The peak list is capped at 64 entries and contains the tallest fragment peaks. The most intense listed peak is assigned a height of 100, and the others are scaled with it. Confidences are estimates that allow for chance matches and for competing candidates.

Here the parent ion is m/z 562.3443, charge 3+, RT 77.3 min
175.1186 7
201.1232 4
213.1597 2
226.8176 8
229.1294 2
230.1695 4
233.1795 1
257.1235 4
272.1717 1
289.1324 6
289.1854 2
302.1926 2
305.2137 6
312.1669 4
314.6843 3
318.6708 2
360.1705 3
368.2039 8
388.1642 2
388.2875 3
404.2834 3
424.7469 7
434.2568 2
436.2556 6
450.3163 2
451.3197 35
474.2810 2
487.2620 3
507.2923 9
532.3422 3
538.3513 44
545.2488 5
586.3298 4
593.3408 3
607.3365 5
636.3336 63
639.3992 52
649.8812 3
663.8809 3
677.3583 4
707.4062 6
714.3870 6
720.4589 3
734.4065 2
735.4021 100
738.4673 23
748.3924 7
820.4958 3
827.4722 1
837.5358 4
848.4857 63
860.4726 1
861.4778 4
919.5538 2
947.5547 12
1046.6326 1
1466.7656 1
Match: [+304.2071]-MAEVLVVTSK[+304.2071]
Certainty: 99%
Not ruled out: none close
Backbone bonds with an ion: 9 of 9
Observed mass: 1684.011 Da
Labelled peaks: 451.3197 is y_1; 538.3513 is y_2; 639.3992 is y_3; 738.4673 is y_4; 837.5358 is y_5; 436.2556 is b_1; 507.2923 is b_2; 636.3336 is b_3; 735.4021 is b_4; 848.4857 is b_5; 947.5547 is b_6; 1046.6326 is b_7; 720.4589 is y_4-H2O; 707.4062 is a_4; 820.4958 is a_5; 919.5538 is a_6; 201.1232 is int(VT); 213.1597 is int(VL); 305.2137 is intact tag
Likely interfering peptide: [+304.2071]-WGEALIQVSQPR (3+, m/z 563.32): 175.1186 is y_1; 272.1717 is y_2; 487.2620 is y_4; 586.3298 is y_5; 677.3583 is b_3; 714.3870 is y_6; 748.3924 is b_4; 827.4722 is y_7; 861.4778 is b_5

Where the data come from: The sample is from Bdellovibrio bacteriovorus HD100. The sample: strain: HD100 and K-12 MG1655; material: cell pellet; genotype: wild type; medium: Ca/HEPES buffer. The proteins underwent trypsin digestion. The experiment used Orbitrap Fusion Lumos as its mass spectrometer.